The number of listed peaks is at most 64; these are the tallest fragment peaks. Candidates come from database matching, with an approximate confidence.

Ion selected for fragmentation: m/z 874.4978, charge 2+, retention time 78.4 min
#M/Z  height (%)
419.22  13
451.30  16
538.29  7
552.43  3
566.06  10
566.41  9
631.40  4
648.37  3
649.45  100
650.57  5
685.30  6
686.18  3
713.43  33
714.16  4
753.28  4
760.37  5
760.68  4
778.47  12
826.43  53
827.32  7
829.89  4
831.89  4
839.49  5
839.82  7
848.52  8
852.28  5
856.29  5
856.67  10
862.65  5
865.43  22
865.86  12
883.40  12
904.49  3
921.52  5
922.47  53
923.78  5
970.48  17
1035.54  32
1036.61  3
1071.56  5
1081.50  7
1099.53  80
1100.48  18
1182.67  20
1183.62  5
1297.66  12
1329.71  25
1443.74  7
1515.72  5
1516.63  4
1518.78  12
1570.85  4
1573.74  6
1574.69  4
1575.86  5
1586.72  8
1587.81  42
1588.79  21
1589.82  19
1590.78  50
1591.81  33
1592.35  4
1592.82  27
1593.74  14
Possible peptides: {"(+304.21)-NFFLGSEPTK(+304.21)": "99%"}
Mods: a TMTpro tag on the N-terminus and a TMTpro tag on K10
Precursor error: +0.5 ppm
Intensity explained: 60%
Species: Streptomyces formicae
Measured neutral mass: 1746.981 Da
Residues whose order the peaks leave open: none
Peak identities: b1+ (419.22); y1+ (451.30); a2+ (538.29); y2+ (552.43); b2+ (566.41); y3-H2O+ (631.40); y3+ (649.45); y3+ isotope (650.57); a3+ (685.30); b3+ (713.43); y4-H2O+ (760.37); y4+ (778.47); b4+ (826.43); b4+ isotope (827.32); y5-NH3+ (848.52); b5+ (883.40); y6-H2O+ (904.49); y6+ (922.47); b6+ (970.48); y7+ (1035.54); y7+ isotope (1036.61); a7+ (1071.56); b7-H2O+ (1081.50); b7+ (1099.53); b7+ isotope (1100.48); y8+ (1182.67); y8+ isotope (1183.62); b9+ (1297.66); y9+ (1329.71)

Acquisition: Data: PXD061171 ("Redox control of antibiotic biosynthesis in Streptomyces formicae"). Source organism: Streptomyces formicae. Sample details: material: whole-cell biomass; medium: SFM agar; time: 5 days growth. The protein sample was treated with trypsin for digestion. Spectra from Orbitrap Eclipse, fragmentation method CID. Low-resolution MS/MS; allow 0.5 m/z on fragment masses.